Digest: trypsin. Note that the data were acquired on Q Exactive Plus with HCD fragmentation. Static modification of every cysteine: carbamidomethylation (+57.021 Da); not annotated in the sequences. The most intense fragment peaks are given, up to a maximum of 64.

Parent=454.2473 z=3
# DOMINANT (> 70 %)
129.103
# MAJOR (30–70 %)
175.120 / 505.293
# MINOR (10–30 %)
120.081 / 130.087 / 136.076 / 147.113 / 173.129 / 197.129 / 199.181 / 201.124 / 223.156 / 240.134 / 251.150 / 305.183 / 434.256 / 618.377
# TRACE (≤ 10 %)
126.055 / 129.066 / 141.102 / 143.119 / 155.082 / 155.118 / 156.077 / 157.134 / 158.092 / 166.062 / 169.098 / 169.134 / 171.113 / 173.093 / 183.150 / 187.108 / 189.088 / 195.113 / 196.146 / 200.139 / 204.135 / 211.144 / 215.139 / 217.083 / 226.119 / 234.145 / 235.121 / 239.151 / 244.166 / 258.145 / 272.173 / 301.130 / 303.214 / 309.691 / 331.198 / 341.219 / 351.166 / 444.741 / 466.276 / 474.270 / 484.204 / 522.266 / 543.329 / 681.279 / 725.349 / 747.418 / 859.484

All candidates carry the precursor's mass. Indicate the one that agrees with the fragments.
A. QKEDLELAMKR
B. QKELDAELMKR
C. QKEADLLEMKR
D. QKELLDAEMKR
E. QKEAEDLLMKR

Option A.

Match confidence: 99%
Matched peaks: 158.092 [y_1-NH3], 175.120 [y_1], 239.151 [b_2-H2O], 240.134 [b_2-NH3], 303.214 [y_2], 309.691 [y_5++], 434.256 [y_3], 484.204 [b_4-NH3], 505.293 [y_4], 618.377 [y_5], 725.349 [b_6-H2O], 747.418 [y_6]